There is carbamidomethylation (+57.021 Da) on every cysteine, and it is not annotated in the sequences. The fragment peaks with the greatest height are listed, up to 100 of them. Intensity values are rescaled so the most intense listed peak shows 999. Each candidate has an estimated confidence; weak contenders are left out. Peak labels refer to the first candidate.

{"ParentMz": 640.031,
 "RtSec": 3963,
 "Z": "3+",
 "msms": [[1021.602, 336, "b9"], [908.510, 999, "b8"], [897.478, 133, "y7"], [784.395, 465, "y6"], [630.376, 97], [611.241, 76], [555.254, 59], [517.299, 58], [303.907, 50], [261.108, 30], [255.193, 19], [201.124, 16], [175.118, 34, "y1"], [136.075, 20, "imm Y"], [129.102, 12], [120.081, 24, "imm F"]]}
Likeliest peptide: IRPALLEDLLGLFYER
How sure: 0.90
Not ruled out: -
Theoretical neutral mass: 1917.0724 Da; Bonds covered: 4 of 15; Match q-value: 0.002; Protein match: DNA-directed RNA polymerase I subunit rpa49 (PPAR00522_LOCUS1616, A0A7S0URT1); Position in protein: 374-389

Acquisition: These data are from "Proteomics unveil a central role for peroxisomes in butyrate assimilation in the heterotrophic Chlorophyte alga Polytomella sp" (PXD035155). The sample under study is from Polytomella sp. SAG 198.80. Sample details: strain: SAG 198.80; material: cells; medium: HAP medium with acetate (1 gC/L); time: exponential growth phase. Cleaved with trypsin. Recorded on Q Exactive HF.